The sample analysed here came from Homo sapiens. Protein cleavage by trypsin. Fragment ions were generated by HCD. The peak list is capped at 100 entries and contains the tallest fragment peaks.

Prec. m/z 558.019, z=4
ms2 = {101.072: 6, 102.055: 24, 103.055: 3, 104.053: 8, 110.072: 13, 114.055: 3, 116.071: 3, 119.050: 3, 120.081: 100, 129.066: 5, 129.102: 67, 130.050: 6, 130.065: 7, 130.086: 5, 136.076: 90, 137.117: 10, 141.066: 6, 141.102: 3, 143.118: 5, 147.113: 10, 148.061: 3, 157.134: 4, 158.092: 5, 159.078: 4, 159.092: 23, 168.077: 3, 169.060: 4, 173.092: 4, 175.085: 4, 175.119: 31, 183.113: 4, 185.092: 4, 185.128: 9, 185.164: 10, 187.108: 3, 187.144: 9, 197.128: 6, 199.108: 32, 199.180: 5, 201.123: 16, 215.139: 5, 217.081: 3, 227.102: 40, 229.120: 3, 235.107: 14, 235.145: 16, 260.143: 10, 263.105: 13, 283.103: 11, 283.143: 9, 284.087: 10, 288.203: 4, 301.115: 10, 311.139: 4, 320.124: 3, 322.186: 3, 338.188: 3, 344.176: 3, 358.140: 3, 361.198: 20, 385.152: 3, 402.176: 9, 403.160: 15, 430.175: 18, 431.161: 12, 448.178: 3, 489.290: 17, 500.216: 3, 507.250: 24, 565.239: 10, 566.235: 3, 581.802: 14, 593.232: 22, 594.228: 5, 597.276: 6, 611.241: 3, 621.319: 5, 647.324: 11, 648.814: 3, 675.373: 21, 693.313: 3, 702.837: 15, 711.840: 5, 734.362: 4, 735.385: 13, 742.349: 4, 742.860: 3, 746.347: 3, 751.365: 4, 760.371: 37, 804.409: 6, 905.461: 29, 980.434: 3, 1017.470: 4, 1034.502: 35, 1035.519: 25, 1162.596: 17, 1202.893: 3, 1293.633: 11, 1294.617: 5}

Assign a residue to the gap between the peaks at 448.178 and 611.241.
Gap of 163.063 observed, consistent with residue mass 163.063 for tyrosine (Y).

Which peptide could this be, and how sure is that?
  QGDFYVPEMKETEWKWR [99%]

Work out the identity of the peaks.
y1 (175.12) | y2 (361.20) | y3 (489.29) | y4 (675.37) | y4^2 (338.19) | y5 (804.41) | y6 (905.46) | y7 (1034.50) | y8 (1162.60) | y8^2 (581.80) | y9 (1293.63) | y9^2 (647.32) | y10^2 (711.84) | y11^2 (760.37) | y11^3 (507.25) | b3 (301.12) | b4 (448.18) | b5 (611.24) | y2-NH3 (344.18) | y7-NH3 (1017.47) | y10-H2O^2 (702.84) | y11-H2O^2 (751.37) | b2-H2O (168.08) | b2-NH3 (169.06) | b3-H2O (283.10) | b3-NH3 (284.09) | b4-H2O (430.18) | b4-NH3 (431.16) | b5-H2O (593.23) | b5-NH3 (594.23) | a1 (101.07) | a2 (158.09) | int(VP) (197.13) | int(PE-CO) (199.11) | int(PE) (227.10) | int(MK) (260.14) | int(FY-CO) (283.14) | int(FY) (311.14) | int(GDF) (320.12) | int(PEM) (358.14) | immonium E (102.06) | immonium M (104.05) | immonium F (120.08) | immonium Y (136.08) | immonium W (159.09)

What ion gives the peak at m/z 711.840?
Peak m/z 711.840 -> y10^2: the last 10 residues (EMKETEWKWR), charge 2+.